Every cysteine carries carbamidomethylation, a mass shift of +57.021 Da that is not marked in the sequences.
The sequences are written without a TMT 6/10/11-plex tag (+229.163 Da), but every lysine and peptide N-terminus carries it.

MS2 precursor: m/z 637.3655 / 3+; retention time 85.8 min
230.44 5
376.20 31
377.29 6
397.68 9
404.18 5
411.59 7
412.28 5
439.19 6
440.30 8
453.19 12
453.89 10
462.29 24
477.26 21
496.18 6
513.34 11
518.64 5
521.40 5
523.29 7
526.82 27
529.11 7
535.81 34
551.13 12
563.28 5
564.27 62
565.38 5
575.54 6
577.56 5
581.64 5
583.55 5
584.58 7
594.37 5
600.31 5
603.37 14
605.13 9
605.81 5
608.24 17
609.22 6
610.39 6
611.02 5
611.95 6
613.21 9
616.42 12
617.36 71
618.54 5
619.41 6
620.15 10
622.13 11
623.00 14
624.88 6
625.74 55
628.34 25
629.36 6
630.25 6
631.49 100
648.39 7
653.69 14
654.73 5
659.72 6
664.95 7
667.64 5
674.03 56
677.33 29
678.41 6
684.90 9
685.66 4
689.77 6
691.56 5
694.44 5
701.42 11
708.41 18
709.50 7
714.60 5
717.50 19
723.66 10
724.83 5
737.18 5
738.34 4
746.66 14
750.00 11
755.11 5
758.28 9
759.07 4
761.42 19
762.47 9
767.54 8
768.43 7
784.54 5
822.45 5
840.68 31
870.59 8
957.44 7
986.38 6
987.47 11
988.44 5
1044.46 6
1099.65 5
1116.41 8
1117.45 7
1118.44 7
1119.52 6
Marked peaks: y1 +K (376.20) | y2 +T (477.26) | y3 +S (564.27) | y4 +L (677.33) | y6 +FY (987.47) | y8^2 +HT (613.21) | b4 (628.34) | b7^2 +GHT (462.29) | b8^2 +F (535.81) | b9^2 +Y (617.36) | b10^2 +L (674.03) | b11^2 +S (717.50) | b7-H2O^2 (453.19) | b8-H2O^2 (526.82) | b9-H2O^2 (608.24) | b11-H2O^2 (708.41) | p-H2O^3 (631.49) | y1 13C (377.29) | y3 13C (565.38) | b4 13C (629.36) | y4 13C (678.41) | y6 13C (988.44)
Candidate: GIEVGHTFYLSTK (99%)
Mods: only the fixed ones | Formula: C83[13C]8H142N18[15N]2O24 | Monoisotopic mass: 1909.0715 Da | Precursor error: +1.7 ppm | Explained intensity: 49% | Cleavages seen: 8 of 12 | Source protein: Probable proline--tRNA ligase, mitochondrial (Pars2, Q8CFI5)

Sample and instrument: Species in the dataset: Homo sapiens and Mus musculus. Conditions of this sample: material: hippocampus; tmt channels: Ubqln2 knockout and wild type littermates mixed; method: TMT10-plex SPS-MS3, Orbitrap Fusion; fraction: 2. The proteins underwent trypsin digestion. Acquired with CID fragmentation. Fragment m/z values are accurate only to about 0.5.